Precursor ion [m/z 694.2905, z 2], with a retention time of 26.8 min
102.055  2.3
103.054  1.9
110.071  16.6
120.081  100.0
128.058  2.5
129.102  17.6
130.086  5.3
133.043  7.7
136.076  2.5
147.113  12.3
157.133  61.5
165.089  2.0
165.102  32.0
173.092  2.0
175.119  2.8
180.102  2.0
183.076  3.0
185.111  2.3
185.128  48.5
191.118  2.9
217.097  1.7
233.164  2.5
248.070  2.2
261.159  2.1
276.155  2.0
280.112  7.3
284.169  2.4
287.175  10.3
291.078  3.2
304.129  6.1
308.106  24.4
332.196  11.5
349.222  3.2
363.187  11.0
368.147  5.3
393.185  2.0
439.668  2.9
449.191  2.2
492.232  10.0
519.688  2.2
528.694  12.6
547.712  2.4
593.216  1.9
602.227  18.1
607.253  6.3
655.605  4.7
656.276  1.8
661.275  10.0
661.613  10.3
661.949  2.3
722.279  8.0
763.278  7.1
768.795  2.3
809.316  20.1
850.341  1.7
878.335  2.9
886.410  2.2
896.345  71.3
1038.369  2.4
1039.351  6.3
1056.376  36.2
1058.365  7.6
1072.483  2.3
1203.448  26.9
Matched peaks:
mz,ion
147.113,y1 +K
276.155,y2 +E
363.187,y3 +S
607.253,y5 +DE
722.279,y6 +D
809.316,y7 +S
1056.376,y9 +C[+57.0215]S
528.694,y9^2
1203.448,y10 +F
602.227,y10^2
185.128,b2 +AL
332.196,b3 +F
492.232,b4 +C[+57.0215]
896.345,b8
129.102,y1-H2O
130.086,y1-NH3
439.668,y8-H2O^2
1038.369,y9-H2O
1039.351,y9-NH3
519.688,y9-H2O^2
593.216,y10-H2O^2
878.335,b8-H2O
157.133,a2
233.164,int(LF-CO)
248.070,int(C[+57.0215]S)
261.159,int(LF)
280.112,int(FC[+57.0215]-CO)
308.106,int(FC[+57.0215])
102.055,imm E
120.081,imm F
133.043,imm C(cam)
Best match: ALFC[+57.0215]SSDDESEK - 99%
Molecular formula: C56H86N14O25S; Mass error: +4.0 ppm; From protein: Partner and localizer of BRCA2 (PALB2, Q86YC2); Protein's organism: Homo sapiens; Precursor neutral mass: 1386.566 Da; Residues the ladder does not order: A1-L2

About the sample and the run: Origin (species): Homo sapiens. Conditions of this sample: strain: K562; treatment: none (nuclear proteome); extract: nuclear extract, FASP digest; method: label-free, SAX fractionation; fraction: SAX pH 4. The peptides come from proteins digested with trypsin. Fragmentation used: HCD.